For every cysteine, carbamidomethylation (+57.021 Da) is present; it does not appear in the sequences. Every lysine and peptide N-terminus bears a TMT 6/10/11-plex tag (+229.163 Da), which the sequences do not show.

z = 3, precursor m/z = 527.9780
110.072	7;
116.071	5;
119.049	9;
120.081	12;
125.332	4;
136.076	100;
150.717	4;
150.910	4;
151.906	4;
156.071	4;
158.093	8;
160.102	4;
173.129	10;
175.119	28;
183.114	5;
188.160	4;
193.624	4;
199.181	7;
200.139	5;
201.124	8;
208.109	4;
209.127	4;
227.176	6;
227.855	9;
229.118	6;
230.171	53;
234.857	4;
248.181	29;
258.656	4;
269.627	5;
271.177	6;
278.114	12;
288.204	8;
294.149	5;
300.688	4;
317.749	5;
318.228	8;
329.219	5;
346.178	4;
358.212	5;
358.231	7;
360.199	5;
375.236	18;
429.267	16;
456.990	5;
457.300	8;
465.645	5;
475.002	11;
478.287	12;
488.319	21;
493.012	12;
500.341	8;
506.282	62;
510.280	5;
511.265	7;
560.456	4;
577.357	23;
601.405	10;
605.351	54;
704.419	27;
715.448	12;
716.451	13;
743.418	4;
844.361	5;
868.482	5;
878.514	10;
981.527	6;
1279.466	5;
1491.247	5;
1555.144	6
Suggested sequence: FEVVYNLLSLR, probability 0.99
Molecular formula: C72[13C]4H121N16[15N]O19
Mass error: -0.5 ppm
Share of listed intensity explained: 66%
Organism: Drosophila melanogaster
Measured neutral mass: 1580.912 Da
Order not shown by the fragments: F1-E2
Explained peaks: 120.081 -> imm(F) | 136.076 -> imm(Y) | 158.093 -> y1-NH3 | 173.129 -> int LS-CO | 175.119 -> y1 | 183.114 -> int LS-H2O | 199.181 -> int LL-CO | 201.124 -> int LS | 227.176 -> int LL | 229.118 -> int EV | 230.171 -> whole tag | 271.177 -> y2-NH3 | 278.114 -> int YN | 288.204 -> y2 | 358.212 -> y3-NH3 | 358.231 -> y6²⁺ | 375.236 -> y3 | 478.287 -> a2 | 488.319 -> y4 | 506.282 -> b2 | 577.357 -> a3 | 601.405 -> y5 | 605.351 -> b3 | 704.419 -> b4 | 715.448 -> y6 | 878.514 -> y7 | 981.527 -> b6

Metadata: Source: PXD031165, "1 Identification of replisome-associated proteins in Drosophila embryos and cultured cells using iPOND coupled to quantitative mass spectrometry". Sample: Drosophila melanogaster. Recorded for this sample: extract: iPOND streptavidin pull-down of EdU-labelled nascent chromatin; multiplexed conditions: EdU pulse and thymidine chase replicates. Digestion: trypsin. Fragmentation type: HCD.